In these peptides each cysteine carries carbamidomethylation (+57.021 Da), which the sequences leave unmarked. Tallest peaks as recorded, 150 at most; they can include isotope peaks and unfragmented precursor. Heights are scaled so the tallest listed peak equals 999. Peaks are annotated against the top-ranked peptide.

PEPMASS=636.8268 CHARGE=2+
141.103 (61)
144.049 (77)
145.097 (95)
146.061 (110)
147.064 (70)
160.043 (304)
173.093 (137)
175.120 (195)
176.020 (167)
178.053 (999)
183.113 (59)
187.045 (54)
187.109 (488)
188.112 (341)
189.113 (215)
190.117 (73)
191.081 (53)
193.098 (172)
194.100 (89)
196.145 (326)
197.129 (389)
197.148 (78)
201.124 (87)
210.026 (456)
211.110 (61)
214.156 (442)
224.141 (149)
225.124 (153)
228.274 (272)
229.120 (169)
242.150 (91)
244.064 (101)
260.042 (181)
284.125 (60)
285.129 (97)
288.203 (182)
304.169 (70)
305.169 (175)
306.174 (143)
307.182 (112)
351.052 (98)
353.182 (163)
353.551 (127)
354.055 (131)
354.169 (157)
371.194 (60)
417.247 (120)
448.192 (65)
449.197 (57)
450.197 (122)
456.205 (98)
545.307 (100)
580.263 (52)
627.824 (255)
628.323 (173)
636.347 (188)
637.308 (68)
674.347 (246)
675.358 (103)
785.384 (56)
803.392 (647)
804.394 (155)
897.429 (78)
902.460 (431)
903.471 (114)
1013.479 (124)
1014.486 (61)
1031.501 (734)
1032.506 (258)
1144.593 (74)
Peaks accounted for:
y8: 1031.501
y6: 803.392
a2: 214.156
y7: 902.460
y8+i: 1032.506
prec-18^2: 627.824
y5: 674.347
y1: 175.120
y2: 288.203
prec-18^2+i: 628.323
internal EV: 229.120
b3-18: 353.182
b3-17: 354.169
y6+i: 804.394
b2-17: 225.124
b2-18: 224.141
y3: 417.247
y7+i: 903.471
y4: 545.307
b2: 242.150
internal EV-28: 201.124
y9: 1144.593
internal EV-18: 211.110
b3: 371.194
y6-18: 785.384
Peptide call: QIEVEEQEIR (0.99)
Elemental formula: C53H89N15O21
Calculated mass: 1271.6357 Da
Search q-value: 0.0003
Measured neutral mass: 1271.639 Da
Order not shown by the fragments: none

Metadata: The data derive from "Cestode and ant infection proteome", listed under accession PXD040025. Species sampled: Temnothorax nylanderi. Protein digestion was performed with trypsin. These are HCD spectra acquired on Q Exactive HF.